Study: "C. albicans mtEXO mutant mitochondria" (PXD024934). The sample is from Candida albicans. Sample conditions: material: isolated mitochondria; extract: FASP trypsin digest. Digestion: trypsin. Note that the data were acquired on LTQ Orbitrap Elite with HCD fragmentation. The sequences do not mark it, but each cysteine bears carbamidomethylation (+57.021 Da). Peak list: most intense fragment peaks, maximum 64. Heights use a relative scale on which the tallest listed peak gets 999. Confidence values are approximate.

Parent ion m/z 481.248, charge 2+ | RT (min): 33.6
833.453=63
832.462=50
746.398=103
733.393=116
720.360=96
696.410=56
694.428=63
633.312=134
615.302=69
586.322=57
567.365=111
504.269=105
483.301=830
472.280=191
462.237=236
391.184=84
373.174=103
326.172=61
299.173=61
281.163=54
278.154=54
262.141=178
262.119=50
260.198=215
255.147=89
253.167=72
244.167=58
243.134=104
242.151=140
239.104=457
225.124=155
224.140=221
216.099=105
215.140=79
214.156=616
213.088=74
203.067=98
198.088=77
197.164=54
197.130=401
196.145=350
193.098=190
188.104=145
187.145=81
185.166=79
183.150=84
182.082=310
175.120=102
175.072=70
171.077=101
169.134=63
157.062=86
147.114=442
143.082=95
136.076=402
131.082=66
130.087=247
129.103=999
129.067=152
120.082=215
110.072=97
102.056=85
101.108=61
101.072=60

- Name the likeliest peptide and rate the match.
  {"NTIEIEDK": 0.99}

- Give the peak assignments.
  101.11: immonium K
102.06: immonium E
129.10: y1-H2O
130.09: y1-NH3
147.11: y1
188.10: a2
198.09: b2-H2O
216.10: b2
262.14: y2
373.17: y3-H2O
391.18: y3
504.27: y4
615.30: y5-H2O
633.31: y5
746.40: y6